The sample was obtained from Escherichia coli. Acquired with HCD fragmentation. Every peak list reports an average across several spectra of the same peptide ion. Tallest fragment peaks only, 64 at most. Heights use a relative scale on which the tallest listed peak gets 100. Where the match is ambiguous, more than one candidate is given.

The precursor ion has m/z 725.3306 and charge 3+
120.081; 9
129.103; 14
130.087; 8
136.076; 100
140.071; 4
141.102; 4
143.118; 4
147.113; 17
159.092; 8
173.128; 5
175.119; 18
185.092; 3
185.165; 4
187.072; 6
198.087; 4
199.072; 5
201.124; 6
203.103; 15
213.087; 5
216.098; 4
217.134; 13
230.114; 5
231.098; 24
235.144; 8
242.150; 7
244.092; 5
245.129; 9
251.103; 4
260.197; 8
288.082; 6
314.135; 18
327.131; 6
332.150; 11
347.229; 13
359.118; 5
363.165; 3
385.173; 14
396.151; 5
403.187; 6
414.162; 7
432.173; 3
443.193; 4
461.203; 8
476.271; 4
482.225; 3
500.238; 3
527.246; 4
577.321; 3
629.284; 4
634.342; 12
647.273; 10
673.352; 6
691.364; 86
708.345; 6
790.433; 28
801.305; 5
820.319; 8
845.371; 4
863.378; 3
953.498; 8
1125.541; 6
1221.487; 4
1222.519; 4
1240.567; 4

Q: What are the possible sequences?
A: TETAPFSEADGDYVGGTESIK
Confidence in the match: 0.99

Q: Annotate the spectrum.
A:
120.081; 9 imm F
129.103; 14 y1-H2O
130.087; 8 y1-NH3
136.076; 100 imm Y
140.071; 4 unknown
141.102; 4 unknown
143.118; 4 unknown
147.113; 17 y1
159.092; 8 unknown
173.128; 5 SI-CO internal
175.119; 18 unknown
185.092; 3 unknown
185.165; 4 unknown
187.072; 6 AD internal
198.087; 4 GGT-H2O internal
199.072; 5 unknown
201.124; 6 SI internal
203.103; 15 a2
213.087; 5 b2-H2O
216.098; 4 GGT internal
217.134; 13 PF-CO internal
230.114; 5 unknown
231.098; 24 b2
235.144; 8 unknown
242.150; 7 unknown
244.092; 5 ADG internal
245.129; 9 PF internal
251.103; 4 unknown
260.197; 8 y2
288.082; 6 DGD internal
314.135; 18 b3-H2O
327.131; 6 unknown
332.150; 11 b3
347.229; 13 y3
359.118; 5 ADGD internal
363.165; 3 unknown
385.173; 14 b4-H2O
396.151; 5 unknown
403.187; 6 b4
414.162; 7 unknown
432.173; 3 unknown
443.193; 4 unknown
461.203; 8 PFSE internal
476.271; 4 y4
482.225; 3 b5-H2O
500.238; 3 b5
527.246; 4 unknown
577.321; 3 y5
629.284; 4 unknown
634.342; 12 y6
647.273; 10 PFSEAD internal
673.352; 6 y7-H2O
691.364; 86 y7
708.345; 6 unknown
790.433; 28 y8
801.305; 5 unknown
820.319; 8 unknown
845.371; 4 b8-H2O
863.378; 3 b8
953.498; 8 y9
1125.541; 6 y11
1221.487; 4 b12
1222.519; 4 unknown
1240.567; 4 y12

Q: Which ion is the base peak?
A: That's imm Y at m/z 136.076, in other words the immonium ion of tyrosine.

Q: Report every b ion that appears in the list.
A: b2, b3, b4, b5, b8 and b12.

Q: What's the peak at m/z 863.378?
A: m/z 863.378 represents b8, namely the first 8 residues (TETAPFSE), charge 1+.

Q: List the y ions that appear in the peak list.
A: y1, y2, y3, y4, y5, y6, y7, y8, y9, y11 and y12.